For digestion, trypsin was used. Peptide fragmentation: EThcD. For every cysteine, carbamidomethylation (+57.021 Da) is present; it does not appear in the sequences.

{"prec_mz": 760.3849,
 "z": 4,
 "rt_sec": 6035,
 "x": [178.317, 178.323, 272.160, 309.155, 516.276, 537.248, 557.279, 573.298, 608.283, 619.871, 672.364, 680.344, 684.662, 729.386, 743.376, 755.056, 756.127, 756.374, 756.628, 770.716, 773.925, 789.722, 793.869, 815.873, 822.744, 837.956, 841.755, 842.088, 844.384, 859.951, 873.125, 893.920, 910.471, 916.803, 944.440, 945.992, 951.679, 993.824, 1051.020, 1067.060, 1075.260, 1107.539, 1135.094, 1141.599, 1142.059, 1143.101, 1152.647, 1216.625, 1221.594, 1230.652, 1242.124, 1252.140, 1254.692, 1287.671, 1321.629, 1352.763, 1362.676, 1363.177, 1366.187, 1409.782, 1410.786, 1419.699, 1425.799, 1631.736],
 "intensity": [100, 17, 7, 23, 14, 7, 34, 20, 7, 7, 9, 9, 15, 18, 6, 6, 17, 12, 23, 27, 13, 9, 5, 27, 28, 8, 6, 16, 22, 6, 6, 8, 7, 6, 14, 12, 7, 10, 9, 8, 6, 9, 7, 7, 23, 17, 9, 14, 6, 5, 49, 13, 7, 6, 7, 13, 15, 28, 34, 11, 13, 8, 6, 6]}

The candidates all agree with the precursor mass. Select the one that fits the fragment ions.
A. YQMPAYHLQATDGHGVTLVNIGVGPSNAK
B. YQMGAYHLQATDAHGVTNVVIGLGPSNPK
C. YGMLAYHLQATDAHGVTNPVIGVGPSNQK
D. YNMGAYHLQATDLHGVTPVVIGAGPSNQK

A, sequence YQMPAYHLQATDGHGVTLVNIGVGPSNAK. b, y, c and z ion matches: 34 for A, 2 for B, 11 for C and 5 for D.

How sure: 99%
Annotation:
mz,ion
516.276,y_5
573.298,y_6 +G
672.364,y_7 +V
729.386,y_8 +G
1425.799,y_15
1143.101,y_23²⁺
557.279,z_6
1152.647,z_12
1352.763,z_14 +VT
1409.782,z_15 +G
773.925,z_16²⁺ +H
859.951,z_18²⁺ +DG
910.471,z_19²⁺ +T
945.992,z_20²⁺ +A
1135.094,z_23²⁺ +HLQ
1216.625,z_24²⁺ +Y
1252.140,z_25²⁺ +A
1366.187,z_27²⁺ +MP
770.716,b_21³⁺
789.722,b_22³⁺ +G
822.744,b_23³⁺ +V
841.755,b_24³⁺ +G
309.155,c_2 +YQ
537.248,c_4 +MP
608.283,c_5 +A
1321.629,c_11
815.873,c_14²⁺ +DGH
844.384,c_15²⁺ +G
893.920,c_16²⁺ +V
944.440,c_17²⁺ +T
1107.539,c_20²⁺ +LVN
1242.124,c_23²⁺ +IGV
1362.676,c_26²⁺ +GPS
1419.699,c_27²⁺ +N
1410.786,z_15+H
756.127,parent-NH3⁴⁺
756.374,parent-NH3⁴⁺ iso1
756.628,parent-NH3⁴⁺ iso2
842.088,b_24³⁺ iso1
1363.177,c_26²⁺ iso1